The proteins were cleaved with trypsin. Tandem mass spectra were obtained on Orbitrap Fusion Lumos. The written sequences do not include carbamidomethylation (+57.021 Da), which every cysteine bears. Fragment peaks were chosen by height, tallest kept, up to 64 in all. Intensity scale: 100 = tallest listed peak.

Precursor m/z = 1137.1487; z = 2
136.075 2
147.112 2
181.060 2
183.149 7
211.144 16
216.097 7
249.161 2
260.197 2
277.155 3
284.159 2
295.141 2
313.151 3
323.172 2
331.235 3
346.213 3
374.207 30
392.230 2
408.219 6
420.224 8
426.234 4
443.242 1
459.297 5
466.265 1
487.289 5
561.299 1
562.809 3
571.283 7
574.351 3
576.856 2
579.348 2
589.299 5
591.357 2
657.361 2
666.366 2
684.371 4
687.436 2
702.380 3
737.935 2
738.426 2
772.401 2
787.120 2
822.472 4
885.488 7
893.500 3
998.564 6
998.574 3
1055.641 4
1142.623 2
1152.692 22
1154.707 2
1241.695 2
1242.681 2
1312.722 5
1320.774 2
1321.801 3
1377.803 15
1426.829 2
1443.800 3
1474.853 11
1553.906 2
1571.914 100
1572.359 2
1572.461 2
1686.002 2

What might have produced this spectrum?
- SQPLYLPPGPAPPSALLSGVALK (99%)

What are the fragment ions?
1571.91 [y17]; 374.21 [PLY internal]; 1152.69 [y12]; 211.14 [PL internal]; 1377.80 [y15]; 1474.85 [y16]; 420.22 [PPGPA internal]; 183.15 [PL-CO internal]; 216.10 [b2]; 571.28 [b5-H2O]; 408.22 [b4-H2O]; 589.30 [b5]; 487.29 [PLYL internal]; 1055.64 [y11]; 684.37 [b6-H2O]; 426.23 [b4]; 574.35 [y6]; 313.15 [b3]; 277.16 [LY internal]; 331.24 [y3]; 702.38 [b6]; 249.16 [LY-CO internal]; 576.86 [y12++]; 1320.77 [y14]; 147.11 [y1]; 323.17 [PGPA internal]; 687.44 [y7]; 136.08 [immonium Y]; 295.14 [b3-H2O]; 737.94 [y16++]; 260.20 [y2]; 1553.91 [y17-H2O]; 579.35 [PPSALL internal]; 561.30 [a5]; 466.27 [PPSAL internal]

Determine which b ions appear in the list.
b2, b3, b4, b5 and b6.

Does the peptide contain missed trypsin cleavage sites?
No, none.

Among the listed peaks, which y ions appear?
y1, y2, y3, y6, y7, y11, y12, y14, y15, y16 and y17.